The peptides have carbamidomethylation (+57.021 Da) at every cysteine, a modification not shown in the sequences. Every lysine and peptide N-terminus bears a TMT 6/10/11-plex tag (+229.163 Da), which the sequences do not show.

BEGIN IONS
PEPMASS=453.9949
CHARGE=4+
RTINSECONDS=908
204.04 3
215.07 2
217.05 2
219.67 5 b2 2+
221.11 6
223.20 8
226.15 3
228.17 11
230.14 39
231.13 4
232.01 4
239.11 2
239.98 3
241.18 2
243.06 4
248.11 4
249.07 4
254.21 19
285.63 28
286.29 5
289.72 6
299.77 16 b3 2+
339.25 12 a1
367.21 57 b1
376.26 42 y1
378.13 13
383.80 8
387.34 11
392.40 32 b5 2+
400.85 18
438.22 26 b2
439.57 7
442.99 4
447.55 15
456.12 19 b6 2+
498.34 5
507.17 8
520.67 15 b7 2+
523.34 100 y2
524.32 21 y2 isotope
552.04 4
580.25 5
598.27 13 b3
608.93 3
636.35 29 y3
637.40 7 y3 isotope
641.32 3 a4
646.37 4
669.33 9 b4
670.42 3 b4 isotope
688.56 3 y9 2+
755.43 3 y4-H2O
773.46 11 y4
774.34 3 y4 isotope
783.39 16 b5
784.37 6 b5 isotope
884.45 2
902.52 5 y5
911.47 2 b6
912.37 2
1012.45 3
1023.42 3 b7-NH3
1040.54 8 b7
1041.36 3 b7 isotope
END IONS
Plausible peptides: {"HACANQEHIFK": "99%"}
Modifications: only the fixed ones; Calculated mass: 1811.9507 Da; Precursor error: -0.1 ppm; Backbone bonds with an ion: 10 of 10; Taxon: Mus musculus; Measured neutral mass: 1811.950 Da; Stretches of unproven order: none

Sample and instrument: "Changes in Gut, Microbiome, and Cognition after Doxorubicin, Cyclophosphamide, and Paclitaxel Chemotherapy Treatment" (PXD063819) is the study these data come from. The sample comes from Mus musculus. Cleaved with trypsin. Note that the instrument was Orbitrap Eclipse. The fragment scans are low resolution (about ±0.5 m/z).